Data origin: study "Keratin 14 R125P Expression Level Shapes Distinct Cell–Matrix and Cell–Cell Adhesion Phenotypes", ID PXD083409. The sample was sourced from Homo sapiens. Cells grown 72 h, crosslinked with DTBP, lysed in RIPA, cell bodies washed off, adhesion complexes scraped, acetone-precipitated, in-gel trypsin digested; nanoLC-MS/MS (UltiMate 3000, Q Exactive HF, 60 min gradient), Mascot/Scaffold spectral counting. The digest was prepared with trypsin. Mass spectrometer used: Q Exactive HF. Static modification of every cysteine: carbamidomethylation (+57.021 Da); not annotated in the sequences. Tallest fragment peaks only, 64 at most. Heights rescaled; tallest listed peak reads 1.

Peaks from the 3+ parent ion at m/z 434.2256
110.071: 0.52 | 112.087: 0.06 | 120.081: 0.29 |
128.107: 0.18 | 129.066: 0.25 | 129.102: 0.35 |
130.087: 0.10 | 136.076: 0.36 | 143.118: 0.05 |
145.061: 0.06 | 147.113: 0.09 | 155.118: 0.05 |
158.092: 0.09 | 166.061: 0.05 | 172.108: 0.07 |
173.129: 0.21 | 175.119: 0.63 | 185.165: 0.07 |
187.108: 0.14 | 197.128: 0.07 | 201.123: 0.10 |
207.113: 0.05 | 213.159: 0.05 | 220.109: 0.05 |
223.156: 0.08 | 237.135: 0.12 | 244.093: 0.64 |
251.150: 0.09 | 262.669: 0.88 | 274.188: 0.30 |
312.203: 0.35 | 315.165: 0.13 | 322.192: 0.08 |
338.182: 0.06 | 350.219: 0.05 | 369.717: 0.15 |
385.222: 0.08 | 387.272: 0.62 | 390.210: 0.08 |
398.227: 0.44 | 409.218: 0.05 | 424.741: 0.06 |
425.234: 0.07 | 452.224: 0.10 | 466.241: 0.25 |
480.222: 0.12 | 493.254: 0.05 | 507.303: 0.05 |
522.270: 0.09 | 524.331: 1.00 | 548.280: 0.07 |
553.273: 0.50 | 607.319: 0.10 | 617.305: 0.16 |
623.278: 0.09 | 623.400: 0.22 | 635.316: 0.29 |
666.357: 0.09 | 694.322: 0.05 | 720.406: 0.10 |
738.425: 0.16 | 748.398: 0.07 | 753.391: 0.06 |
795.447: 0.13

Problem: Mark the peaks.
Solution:
ion	m/z
y1	175.119
y2	338.182
y3	409.218
y4	466.241
y5	553.273
y6	666.357
y7	753.391
b3	385.222
b4	548.280
b5	635.316
b6	748.398
y1-NH3	158.092
b5-H2O	617.305
a5	607.319
a6	720.406
imm(R-NH3)	112.087
imm(Y)	136.076

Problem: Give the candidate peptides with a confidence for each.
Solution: IRDYSLSGAYR 99%

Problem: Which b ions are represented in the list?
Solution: b3, b4, b5 and b6.

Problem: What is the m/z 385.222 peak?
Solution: The signal at m/z 385.222 corresponds to b3, namely the first 3 residues (IRD), charge 1+.

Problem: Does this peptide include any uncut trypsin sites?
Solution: 1 left uncut: after R2.

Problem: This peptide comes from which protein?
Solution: Pseudouridylate synthase 7 homolog (PUS7, Q96PZ0), residues 565 to 575.